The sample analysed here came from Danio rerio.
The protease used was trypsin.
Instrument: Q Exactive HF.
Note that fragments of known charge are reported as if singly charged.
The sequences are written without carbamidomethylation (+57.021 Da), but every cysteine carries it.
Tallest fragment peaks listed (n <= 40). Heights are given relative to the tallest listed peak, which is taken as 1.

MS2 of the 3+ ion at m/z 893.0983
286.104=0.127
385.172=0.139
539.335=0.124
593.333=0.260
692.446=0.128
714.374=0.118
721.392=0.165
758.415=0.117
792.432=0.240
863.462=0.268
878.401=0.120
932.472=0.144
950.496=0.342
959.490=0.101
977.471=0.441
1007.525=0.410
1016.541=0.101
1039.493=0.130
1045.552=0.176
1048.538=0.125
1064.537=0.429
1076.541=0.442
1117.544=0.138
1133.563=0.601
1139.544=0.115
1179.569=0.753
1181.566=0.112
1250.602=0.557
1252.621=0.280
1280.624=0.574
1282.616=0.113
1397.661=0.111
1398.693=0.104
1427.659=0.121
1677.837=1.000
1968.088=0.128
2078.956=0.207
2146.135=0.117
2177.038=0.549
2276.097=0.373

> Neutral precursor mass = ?
2676.273 Da = 3 × (m/z − 1.00728).

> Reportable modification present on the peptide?
No, there is none to report.

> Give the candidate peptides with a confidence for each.
YIGDRDASVVGFFADGGSAAQGEFLK, near certain

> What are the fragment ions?
y5 593.333; y6 721.392; y7 792.432; y8 863.462; b8 878.401; y9-H2O 932.472; y9 950.496; b9 977.471; y10 1007.525; a10 1048.538; y11 1064.537; b10 1076.541; b11 1133.563; y12 1179.569; y13 1250.602; b12 1280.624; y14 1397.661

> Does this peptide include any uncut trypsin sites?
1 altogether: after R5.

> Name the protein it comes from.
Protein disulfide-isomerase (pdia3, A0A8M1NXI0), residues 138 to 163.